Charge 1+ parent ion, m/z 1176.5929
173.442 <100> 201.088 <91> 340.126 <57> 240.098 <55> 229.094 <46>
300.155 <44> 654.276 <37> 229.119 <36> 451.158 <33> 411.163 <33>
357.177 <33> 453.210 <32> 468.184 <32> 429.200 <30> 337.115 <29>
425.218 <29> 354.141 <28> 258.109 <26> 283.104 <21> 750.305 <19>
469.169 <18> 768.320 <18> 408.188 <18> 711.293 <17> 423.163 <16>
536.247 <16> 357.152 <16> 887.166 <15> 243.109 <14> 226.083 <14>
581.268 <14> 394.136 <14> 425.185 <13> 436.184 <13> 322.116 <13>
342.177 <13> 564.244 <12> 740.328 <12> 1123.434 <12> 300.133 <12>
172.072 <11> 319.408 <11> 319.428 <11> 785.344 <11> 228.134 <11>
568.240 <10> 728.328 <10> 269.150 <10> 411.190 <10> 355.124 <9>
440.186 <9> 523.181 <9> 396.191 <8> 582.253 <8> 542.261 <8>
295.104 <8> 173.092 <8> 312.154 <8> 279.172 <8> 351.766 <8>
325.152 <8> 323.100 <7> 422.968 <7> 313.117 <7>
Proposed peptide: AEVEQNGGLFI
Estimated probability: 99%
Competing matches: none found
PTMs: none; Molecular formula: C52H81N13O18; Explained intensity: 31%; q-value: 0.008; From protein: Phosphorylated adapter RNA export protein (PHAX, Q9H814); Protein positions: 266-276; Species: Homo sapiens; Order not shown by the fragments: A1-E2, Q5-G7, F10-I11
Fragment ions: 279.172 [y2], 201.088 [b2], 300.155 [b3], 429.200 [b4], 728.328 [b7], 785.344 [b8], 654.276 [b6-NH3], 711.293 [b7-NH3], 768.320 [b8-NH3], 173.092 [a2], 228.134 [int GGL], 229.094 [int NGG], 300.133 [int QNG], 342.177 [int NGGL], 357.152 [int QNGG], 357.177 [int VEQ]

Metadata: The biological source of the sample is Homo sapiens. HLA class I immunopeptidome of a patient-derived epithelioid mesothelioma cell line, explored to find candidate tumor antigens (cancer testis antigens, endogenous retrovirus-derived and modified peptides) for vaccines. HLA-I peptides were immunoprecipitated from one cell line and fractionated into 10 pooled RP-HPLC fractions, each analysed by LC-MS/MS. No enzymatic digestion preceded the measurement of these peptides. The instrument was Orbitrap Fusion.